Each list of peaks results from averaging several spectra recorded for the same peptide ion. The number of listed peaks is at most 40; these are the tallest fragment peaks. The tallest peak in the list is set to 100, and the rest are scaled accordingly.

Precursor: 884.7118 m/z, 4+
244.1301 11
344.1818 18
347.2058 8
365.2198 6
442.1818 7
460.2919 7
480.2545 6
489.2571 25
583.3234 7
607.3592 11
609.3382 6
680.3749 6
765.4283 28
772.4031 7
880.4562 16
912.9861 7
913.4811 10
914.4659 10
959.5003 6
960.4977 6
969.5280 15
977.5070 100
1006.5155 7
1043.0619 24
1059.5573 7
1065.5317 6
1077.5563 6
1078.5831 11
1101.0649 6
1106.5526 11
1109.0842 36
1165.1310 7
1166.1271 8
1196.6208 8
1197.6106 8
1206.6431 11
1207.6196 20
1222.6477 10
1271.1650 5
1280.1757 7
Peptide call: GIGLTHTLADVSGLAFDRIFMITEPDGTFITAR 99%
Theoretical neutral mass: 3534.8181 Da; Matched intensity: 74%; Cleavages seen: 17 of 32
Fragment annotation: 244.1301 internal VSG, 344.1818 internal ITE, 347.2058 y3, 460.2919 y4, 480.2545 y9-H2O 2+, 489.2571 y9 2+, 583.3234 b12 2+, 607.3592 y5, 680.3749 b7, 765.4283 y7, 880.4562 y8, 912.9861 b18 2+, 913.4811 b18 2+ isotope, 959.5003 y9-H2O, 960.4977 y9-H2O isotope, 969.5280 b19 2+, 977.5070 y9, 1043.0619 b20 2+, 1065.5317 y18 2+, 1078.5831 b11, 1101.0649 y19 2+, 1106.5526 y10, 1165.1310 b22 2+, 1206.6431 b23-H2O 2+, 1222.6477 b13, 1271.1650 b24-H2O 2+, 1280.1757 b24 2+

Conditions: The sample analysed here came from Escherichia coli. Fragmentation = HCD.